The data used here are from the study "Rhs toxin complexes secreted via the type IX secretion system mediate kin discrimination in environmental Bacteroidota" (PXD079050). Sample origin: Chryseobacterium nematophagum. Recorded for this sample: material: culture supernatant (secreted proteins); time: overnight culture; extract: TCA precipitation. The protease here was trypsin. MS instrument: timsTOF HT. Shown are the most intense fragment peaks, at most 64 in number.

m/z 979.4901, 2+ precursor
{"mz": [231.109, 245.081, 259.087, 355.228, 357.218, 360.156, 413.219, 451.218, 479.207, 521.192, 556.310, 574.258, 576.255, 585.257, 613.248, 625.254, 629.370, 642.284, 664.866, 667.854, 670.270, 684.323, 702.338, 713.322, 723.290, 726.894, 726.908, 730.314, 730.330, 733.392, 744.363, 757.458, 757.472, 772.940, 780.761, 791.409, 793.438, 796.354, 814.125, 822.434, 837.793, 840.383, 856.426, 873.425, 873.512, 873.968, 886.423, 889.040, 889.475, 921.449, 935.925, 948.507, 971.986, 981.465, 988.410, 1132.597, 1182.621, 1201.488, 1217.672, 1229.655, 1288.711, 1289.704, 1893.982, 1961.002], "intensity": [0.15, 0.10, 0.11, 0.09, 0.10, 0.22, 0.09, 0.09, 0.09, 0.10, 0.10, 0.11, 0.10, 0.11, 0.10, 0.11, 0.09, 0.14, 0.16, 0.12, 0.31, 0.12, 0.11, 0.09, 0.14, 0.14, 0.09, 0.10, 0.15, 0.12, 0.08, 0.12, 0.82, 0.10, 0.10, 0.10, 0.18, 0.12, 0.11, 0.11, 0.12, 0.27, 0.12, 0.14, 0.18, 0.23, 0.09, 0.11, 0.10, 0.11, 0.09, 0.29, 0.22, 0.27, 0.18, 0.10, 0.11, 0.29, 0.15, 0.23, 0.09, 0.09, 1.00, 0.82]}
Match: FTEEYAVM[Oxidation]VDPFRPLK
Reliability: 90%
Modified residues: oxidation on M8
Calculated mass: 1956.9655 Da
Explained intensity: 21%
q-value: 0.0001
Observed mass: 1956.966 Da
Stretches of unproven order: F1-Y5, M8-D10, P11-K16
Interpreted peaks:
757.472	y6
1217.672	y10
1288.711	y11
670.270	b5
840.383	b7
231.109	b2-H2O
360.156	b3-H2O
723.290	b6-H2O
1289.704	y11 isotope